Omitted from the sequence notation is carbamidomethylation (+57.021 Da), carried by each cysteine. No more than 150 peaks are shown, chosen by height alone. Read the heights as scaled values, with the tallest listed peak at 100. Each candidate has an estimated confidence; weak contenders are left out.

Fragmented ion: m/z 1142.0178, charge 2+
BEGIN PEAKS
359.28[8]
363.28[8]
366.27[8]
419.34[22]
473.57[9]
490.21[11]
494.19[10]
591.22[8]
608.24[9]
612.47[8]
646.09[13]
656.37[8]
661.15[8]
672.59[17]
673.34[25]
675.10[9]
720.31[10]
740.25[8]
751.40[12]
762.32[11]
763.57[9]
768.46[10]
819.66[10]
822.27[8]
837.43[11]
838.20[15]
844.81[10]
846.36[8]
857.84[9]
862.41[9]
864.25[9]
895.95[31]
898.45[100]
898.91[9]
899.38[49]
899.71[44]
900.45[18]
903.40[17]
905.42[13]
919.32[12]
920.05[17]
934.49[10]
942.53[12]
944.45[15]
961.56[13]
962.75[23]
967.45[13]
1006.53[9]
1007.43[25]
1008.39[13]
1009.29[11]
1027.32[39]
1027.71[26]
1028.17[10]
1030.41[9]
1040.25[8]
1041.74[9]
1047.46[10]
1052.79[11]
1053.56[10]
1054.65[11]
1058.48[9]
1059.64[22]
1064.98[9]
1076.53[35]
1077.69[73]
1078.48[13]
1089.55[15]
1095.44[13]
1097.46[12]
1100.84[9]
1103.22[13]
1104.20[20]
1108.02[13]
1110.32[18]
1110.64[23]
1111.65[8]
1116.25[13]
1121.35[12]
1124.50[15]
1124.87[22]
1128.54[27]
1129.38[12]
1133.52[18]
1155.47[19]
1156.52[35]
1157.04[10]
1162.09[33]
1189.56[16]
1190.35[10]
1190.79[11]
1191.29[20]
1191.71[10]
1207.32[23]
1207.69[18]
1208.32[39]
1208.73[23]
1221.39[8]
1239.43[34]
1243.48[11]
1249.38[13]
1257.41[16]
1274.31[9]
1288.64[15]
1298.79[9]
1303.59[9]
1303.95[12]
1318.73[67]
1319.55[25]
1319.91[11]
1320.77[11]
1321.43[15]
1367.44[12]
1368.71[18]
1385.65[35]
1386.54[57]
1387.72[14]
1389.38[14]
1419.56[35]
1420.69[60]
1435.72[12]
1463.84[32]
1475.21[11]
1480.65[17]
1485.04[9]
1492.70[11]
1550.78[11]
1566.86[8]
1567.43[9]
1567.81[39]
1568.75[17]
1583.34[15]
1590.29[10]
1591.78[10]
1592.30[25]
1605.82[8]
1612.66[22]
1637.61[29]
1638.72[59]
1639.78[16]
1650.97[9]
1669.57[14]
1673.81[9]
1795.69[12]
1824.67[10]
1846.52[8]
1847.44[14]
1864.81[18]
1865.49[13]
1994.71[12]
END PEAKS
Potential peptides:
* LCADGEAFTYQEPEGPVFPR (0.90)
PTMs: only the fixed ones
Formula: C102H147N25O33S
Monoisotopic mass: 2282.0314 Da
Share of listed intensity explained: 19%
Bond coverage: 9 of 19
Species: Prymnesium parvum
Order taken from the database: L1-E6, P13-E14, G15-V17, F18-R20
Peaks accounted for: y3 at 419.34 | y6 at 672.59 | y8 at 898.45 | y9 at 1027.32 | y10 at 1155.47 | y11 at 1318.73 | y12 at 1419.56 | y13 at 1566.86 | y14 at 1637.61 | y14 2+ at 819.66 | b6 at 646.09 | b8 at 864.25 | b10 at 1128.54 | b12 at 1385.65 | b17 at 1864.81 | b8-H2O at 846.36 | b10 isotope at 1129.38 | y11 isotope at 1319.55

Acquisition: The sample comes from Prymnesium parvum. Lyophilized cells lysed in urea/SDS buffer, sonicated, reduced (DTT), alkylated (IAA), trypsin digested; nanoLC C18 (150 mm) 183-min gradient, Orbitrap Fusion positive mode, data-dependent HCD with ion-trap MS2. Sample conditions: strain: 12B1; material: lyophilized cell pellet; extract: tryptic peptides (urea/SDS lysate). Protease: trypsin. Data were collected with CID fragmentation on Orbitrap Fusion. Fragment tolerance: 0.5 m/z.